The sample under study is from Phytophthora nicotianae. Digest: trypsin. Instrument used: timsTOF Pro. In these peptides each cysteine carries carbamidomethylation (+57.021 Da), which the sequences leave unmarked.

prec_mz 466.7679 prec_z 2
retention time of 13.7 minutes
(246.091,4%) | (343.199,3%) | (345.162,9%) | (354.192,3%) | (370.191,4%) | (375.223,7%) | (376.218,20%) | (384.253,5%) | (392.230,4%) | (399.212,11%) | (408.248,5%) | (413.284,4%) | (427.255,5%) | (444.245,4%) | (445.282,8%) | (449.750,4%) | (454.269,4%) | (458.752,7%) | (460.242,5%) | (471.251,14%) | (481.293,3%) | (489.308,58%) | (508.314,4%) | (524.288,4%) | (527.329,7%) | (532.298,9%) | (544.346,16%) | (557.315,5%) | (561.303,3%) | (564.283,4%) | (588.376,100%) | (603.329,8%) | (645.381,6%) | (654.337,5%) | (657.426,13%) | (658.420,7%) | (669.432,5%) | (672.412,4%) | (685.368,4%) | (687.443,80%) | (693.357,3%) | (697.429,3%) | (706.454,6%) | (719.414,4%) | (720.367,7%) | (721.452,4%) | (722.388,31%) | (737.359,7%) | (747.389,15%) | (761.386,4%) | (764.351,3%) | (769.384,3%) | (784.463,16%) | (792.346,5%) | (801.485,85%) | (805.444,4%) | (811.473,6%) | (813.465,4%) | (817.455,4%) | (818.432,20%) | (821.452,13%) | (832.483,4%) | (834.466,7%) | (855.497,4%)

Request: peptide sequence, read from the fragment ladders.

Precursor m/z 466.7679, charge 2+, neutral mass 931.521 Da.

y series read C-terminus first; origin at water plus a proton (19.018):
y(n) 376.218: +357.200 = an open gap
y(n) 489.308: +113.090 = L/I
y(n) 588.376: +99.068 = V
y(n) 687.443: +99.067 = V
y(n) 801.485: +114.042 = N
Delta (MH+ - last y): 131.04 = M

The b ions, taken from the N-terminus, build up from a proton (1.007):
b2 246.091: +245.084 = a mass that would fit M + N
b3 345.162: +99.071 = V
b5 557.315: +212.153 = a mass that would fit L/I + V
Last b ion to MH+ minus water: 357.20 = an open gap

These singly charged ions give only part of the sequence: MNVVL[gap 357.200]. I and L are not distinguished.

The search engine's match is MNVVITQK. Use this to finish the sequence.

357.200: TQK, 357.201 by calculation
Its calculated mass is 931.516 Da, and the precursor gives 931.521.

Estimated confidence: very high, 99%
Identified fragments:
y3 376.218
y4 489.308
y5 588.376
y6 687.443
y7 801.485
b2 246.091
b3 345.162
b5 557.315
y6-H2O 669.432
y7-NH3 784.463
b7-NH3 769.384
internal ITQ 343.199